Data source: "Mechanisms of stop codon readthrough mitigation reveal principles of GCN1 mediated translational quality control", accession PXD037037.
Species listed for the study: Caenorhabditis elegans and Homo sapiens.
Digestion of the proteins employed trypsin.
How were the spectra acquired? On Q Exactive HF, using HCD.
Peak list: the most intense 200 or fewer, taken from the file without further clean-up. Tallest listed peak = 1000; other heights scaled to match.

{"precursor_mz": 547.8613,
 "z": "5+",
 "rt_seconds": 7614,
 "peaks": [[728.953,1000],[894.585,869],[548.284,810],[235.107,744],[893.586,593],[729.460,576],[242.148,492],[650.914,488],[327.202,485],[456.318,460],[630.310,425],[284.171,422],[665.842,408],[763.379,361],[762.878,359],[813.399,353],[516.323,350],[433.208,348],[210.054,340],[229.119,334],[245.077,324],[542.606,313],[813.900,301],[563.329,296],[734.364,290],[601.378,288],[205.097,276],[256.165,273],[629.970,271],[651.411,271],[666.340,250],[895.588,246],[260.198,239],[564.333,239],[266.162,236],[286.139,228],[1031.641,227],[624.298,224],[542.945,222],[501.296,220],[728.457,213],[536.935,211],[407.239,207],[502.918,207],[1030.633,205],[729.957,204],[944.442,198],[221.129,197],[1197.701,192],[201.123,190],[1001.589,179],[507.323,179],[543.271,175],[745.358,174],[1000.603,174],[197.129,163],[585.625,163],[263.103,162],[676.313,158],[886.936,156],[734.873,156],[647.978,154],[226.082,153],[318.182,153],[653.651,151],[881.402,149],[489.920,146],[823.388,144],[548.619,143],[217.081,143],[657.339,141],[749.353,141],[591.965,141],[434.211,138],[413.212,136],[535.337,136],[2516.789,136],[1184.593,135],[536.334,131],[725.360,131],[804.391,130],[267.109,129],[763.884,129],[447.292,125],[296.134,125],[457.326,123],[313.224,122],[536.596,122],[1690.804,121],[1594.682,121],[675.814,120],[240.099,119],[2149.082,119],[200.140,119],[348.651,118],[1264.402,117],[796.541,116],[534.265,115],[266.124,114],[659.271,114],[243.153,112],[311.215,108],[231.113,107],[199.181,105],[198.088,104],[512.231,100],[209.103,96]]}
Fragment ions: 284.171 y2, 413.212 y3, 630.310 y10^2, 665.842 y11^2, 734.364 y12^2, 489.920 y12^3, 762.878 y13^2, 813.399 y14^2, 542.606 y14^3, 886.936 y15^2, 944.442 y16^2, 629.970 y16^3, 653.651 y17^3, 725.360 y19^3, 205.097 b2, 318.182 b3, 433.208 b4, 266.162 y2-H2O, 657.339 y11-NH3^2, 804.391 y14-H2O^2, 659.271 b6-NH3, 256.165 int ALA, 266.124 int GHA, 286.139 int GLD, 296.134 int TGH, 548.284 int LYRD, 434.211 b4 iso1, 542.945 y14^3 iso1, 666.340 y11^2 iso1, 763.379 y13^2 iso1, 763.884 y13^2 iso2, 813.900 y14^2 iso1
Peptide candidates:
  FGLDENTADFTGHALALYRDDEHK | 0.99
Precursor error: +2.8 ppm; Backbone bonds with an ion: 14 of 23; Protein match: Rab GDP dissociation inhibitor (gdi-1, Q2V4S2); Measured neutral mass: 2734.270 Da
Probable co-eluting peptide: ALGVVAVHPVLQPVIK, charge 3, m/z 547.35; its peaks: 242.148 b3, 260.198 y2, 456.318 y4, 893.586 y8, 1030.633 y9